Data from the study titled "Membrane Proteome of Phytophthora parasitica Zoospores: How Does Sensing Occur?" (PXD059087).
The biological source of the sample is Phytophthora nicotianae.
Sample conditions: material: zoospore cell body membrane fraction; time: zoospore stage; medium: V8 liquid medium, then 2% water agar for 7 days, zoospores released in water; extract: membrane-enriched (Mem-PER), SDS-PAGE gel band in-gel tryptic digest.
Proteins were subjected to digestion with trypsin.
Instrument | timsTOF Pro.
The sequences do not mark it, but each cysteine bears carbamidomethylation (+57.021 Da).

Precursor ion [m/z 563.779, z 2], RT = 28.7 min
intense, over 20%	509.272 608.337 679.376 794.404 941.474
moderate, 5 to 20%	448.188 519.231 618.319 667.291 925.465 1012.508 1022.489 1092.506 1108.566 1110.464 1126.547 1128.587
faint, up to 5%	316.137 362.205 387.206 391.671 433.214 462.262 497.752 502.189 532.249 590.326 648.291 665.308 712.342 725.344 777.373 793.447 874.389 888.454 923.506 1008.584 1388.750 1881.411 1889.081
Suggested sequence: NAFDAVFNTK (99%)
PTMs: none
Elemental formula: C51H75N13O16
Calculated monoisotopic mass: 1125.5455 Da
Explained intensity: 68%
Backbone bonds with an ion: 7 of 9
Neutral mass: 1125.543 Da
Explained peaks:
* 362.205 = y3
* 448.188 = b4
* 497.752 = y9-H2O++
* 502.189 = b5-NH3
* 509.272 = y4
* 590.326 = y5-H2O
* 608.337 = y5
* 679.376 = y6
* 777.373 = y7-NH3
* 794.404 = y7
* 941.474 = y8
* 1012.508 = y9
* 1126.547 = prec